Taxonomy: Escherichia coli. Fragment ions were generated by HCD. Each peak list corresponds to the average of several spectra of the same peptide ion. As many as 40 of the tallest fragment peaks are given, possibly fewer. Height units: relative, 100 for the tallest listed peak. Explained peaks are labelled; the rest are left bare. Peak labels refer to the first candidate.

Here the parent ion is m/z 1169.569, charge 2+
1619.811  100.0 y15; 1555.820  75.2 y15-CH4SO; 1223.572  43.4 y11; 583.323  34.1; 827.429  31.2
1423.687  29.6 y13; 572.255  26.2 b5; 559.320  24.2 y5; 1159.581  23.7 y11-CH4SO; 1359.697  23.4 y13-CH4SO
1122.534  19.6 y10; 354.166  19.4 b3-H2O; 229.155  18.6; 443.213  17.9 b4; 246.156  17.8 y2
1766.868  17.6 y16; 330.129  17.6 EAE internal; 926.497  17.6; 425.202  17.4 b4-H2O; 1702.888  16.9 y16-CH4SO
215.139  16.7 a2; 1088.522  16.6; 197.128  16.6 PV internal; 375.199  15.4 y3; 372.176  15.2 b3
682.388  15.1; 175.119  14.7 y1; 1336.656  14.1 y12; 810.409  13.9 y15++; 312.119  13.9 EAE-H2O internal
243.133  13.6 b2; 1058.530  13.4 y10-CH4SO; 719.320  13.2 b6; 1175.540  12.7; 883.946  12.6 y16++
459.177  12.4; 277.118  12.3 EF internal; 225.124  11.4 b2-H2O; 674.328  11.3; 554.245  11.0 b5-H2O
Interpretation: EIEAEFPVSITGMLM[Oxidation]DAIEAR (50%) / EIEAEFPVSITGM[Oxidation]LMDAIEAR (50%)
Protein match: Glutathione synthetase (gshB, P04425)
Organism: Escherichia coli